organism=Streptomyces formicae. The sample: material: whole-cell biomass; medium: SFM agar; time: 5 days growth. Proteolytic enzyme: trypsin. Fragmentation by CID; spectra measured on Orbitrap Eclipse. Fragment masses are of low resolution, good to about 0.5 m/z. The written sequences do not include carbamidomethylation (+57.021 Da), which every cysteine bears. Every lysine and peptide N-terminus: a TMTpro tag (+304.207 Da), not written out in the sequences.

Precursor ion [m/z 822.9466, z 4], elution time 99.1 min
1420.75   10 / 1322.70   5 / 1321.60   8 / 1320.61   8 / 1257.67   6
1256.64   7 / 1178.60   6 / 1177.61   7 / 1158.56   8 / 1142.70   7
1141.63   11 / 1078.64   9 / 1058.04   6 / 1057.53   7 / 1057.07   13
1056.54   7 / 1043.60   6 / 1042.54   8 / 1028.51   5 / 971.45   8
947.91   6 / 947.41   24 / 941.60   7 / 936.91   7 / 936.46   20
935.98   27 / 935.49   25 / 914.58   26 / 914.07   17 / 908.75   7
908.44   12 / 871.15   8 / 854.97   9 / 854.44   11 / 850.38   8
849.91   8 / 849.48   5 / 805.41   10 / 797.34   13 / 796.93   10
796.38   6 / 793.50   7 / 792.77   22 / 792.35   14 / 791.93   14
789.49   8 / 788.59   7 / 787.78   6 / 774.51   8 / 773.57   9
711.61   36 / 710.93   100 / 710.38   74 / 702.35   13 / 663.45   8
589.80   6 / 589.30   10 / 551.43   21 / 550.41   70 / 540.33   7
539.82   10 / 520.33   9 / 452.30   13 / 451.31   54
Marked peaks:
m/z 451.31: y1
m/z 452.30: y1 M+1
m/z 520.33: b2
m/z 550.41: y2
m/z 551.43: y2 M+1
m/z 589.30: a3 or b9 2+
m/z 663.45: y3
m/z 710.38: b12 2+
m/z 773.57: b5
m/z 791.93: b13 2+
m/z 792.77: y4
m/z 849.48: b14 2+
m/z 854.44: y12 2+
m/z 914.58: b7-NH3
m/z 935.98: y13 2+
m/z 1056.54: y16 2+
m/z 1078.64: b8
m/z 1177.61: b9
m/z 1178.60: b9 M+1
Peptide matches:
#1 NTPGVTGFVGNAYDPYPLTLDEIVK (prob. 0.99)
PTMs: only the fixed ones | Formula: C139[13C]14H236N30[15N]4O45 | Monoisotopic mass: 3287.7575 Da | Mass error: -0.1 ppm | Explained intensity: 43% | Bonds covered: 11 of 24 | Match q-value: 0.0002 | Protein match: Transcription termination/antitermination protein NusG (nusG, A0ABY3WH70) | Taxon: Streptomyces formicae | Observed mass: 3287.757 Da